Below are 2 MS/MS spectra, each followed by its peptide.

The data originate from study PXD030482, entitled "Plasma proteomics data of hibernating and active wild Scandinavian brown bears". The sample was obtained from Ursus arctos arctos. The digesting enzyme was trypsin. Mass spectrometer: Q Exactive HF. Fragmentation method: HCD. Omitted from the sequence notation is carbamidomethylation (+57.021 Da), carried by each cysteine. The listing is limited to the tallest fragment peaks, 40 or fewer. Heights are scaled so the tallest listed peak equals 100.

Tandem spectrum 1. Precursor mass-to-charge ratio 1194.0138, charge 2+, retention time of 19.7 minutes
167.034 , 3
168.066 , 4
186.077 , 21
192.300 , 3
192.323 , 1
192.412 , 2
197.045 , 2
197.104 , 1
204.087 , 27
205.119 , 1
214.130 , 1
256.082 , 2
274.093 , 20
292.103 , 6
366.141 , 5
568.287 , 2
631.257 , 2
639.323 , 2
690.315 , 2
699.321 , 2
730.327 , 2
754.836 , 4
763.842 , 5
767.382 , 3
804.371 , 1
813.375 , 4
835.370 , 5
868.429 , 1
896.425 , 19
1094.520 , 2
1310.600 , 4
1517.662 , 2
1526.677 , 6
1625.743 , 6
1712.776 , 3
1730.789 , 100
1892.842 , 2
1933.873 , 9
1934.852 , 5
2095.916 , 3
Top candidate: GRPQEAGAEPTSESEVS with O-linked sugar of composition HexNAc1Hex1NeuAc1 (+656.228 Da) (unlocalised)
Estimated probability: 90%
Peak annotations:
167.034 , 3 ?
168.066 , 4 oxonium HexNAc-2H2O
186.077 , 21 oxonium HexNAc-H2O
192.300 , 3 ?
192.323 , 1 ?
192.412 , 2 ?
197.045 , 2 ?
197.104 , 1 b(2)-17
204.087 , 27 oxonium HexNAc
205.119 , 1 y(2)
214.130 , 1 b(2)
256.082 , 2 ?
274.093 , 20 oxonium NeuAc-H2O
292.103 , 6 oxonium NeuAc
366.141 , 5 oxonium HexHexNAc
568.287 , 2 b(5)
631.257 , 2 internal-PTSESE
639.323 , 2 b(6)
690.315 , 2 b(14)-18^2
699.321 , 2 b(14)^2
730.327 , 2 ?
754.836 , 4 b(15)-18^2
763.842 , 5 b(15)^2
767.382 , 3 b(8)
804.371 , 1 b(16)-18^2
813.375 , 4 b(16)^2
835.370 , 5 y(8)
868.429 , 1 a(9)
896.425 , 19 b(9)
1094.520 , 2 b(11)
1310.600 , 4 b(13)
1517.662 , 2 y(15)
1526.677 , 6 b(15)
1625.743 , 6 b(16)
1712.776 , 3 ?
1730.789 , 100 Y0
1892.842 , 2 ?
1933.873 , 9 Y1
1934.852 , 5 ?
2095.916 , 3 ?

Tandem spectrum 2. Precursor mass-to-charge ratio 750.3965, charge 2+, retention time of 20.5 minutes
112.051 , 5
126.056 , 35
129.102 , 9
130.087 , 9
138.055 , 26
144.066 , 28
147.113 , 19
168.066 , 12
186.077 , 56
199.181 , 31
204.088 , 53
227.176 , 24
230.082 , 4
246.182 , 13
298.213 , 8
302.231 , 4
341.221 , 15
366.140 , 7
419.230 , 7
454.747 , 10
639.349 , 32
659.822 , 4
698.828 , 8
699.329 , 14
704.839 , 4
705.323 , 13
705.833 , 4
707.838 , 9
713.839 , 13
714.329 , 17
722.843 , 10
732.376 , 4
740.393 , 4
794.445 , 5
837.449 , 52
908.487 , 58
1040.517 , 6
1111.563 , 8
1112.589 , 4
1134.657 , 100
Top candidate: IIAPTPNSPPK with O-linked sugar of composition HexNAc1Hex1 (+365.132 Da) (unlocalised)
Estimated probability: 90%
Peak annotations:
112.051 , 5 ?
126.056 , 35 ?
129.102 , 9 y(1)-18
130.087 , 9 y(1)-17
138.055 , 26 oxonium HexNAc fragment
144.066 , 28 oxonium HexNAc fragment
147.113 , 19 y(1)
168.066 , 12 oxonium HexNAc-2H2O
186.077 , 56 oxonium HexNAc-H2O
199.181 , 31 a(2)
204.088 , 53 oxonium HexNAc
227.176 , 24 b(2)
230.082 , 4 ?
246.182 , 13 ?
298.213 , 8 b(3)
302.231 , 4 ?
341.221 , 15 y(3)
366.140 , 7 oxonium HexHexNAc
419.230 , 7 y(8)^2
454.747 , 10 y(9)^2
639.349 , 32 y(6)
659.822 , 4 ?
698.828 , 8 ?
699.329 , 14 ?
704.839 , 4 ?
705.323 , 13 ?
705.833 , 4 ?
707.838 , 9 ?
713.839 , 13 ?
714.329 , 17 ?
722.843 , 10 ?
732.376 , 4 ?
740.393 , 4 y(7)
794.445 , 5 b(8)
837.449 , 52 y(8)
908.487 , 58 y(9)
1040.517 , 6 ?
1111.563 , 8 ?
1112.589 , 4 ?
1134.657 , 100 Y0